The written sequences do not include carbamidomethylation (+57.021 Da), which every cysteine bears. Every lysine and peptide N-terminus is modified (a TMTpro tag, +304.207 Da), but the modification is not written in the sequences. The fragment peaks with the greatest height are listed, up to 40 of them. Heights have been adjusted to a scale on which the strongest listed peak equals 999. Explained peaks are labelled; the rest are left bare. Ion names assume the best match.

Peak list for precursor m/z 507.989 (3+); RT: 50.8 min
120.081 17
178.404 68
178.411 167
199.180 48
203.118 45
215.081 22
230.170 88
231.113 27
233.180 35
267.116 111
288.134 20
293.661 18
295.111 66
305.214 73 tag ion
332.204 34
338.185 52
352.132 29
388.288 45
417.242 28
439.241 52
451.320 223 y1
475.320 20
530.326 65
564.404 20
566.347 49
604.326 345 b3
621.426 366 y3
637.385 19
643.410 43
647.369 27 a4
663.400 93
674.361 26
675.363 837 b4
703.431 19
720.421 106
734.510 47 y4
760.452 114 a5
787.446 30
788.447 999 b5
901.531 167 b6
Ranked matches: {"PSDALILGK": 0.98}
Mods: only the fixed ones
Explained intensity: 69%
Bonds covered: 5 of 8
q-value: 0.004
Neutral mass: 1520.945 Da
Order taken from the database: P1-D3, L7-G8

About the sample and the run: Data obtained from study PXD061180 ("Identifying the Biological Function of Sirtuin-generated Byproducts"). The sample is from Homo sapiens. Recorded for this sample: strain: HCT116; material: cell lysate; extract: soluble fraction after 48-58 °C heat gradient; multiplexed treatments: water control, O-acetyl-ADP-ribose, ADP-ribose, nicotinamide, NAD, AMP (1 mM each). Digestion was done with trypsin. Run on Orbitrap Fusion Lumos, fragmented with HCD.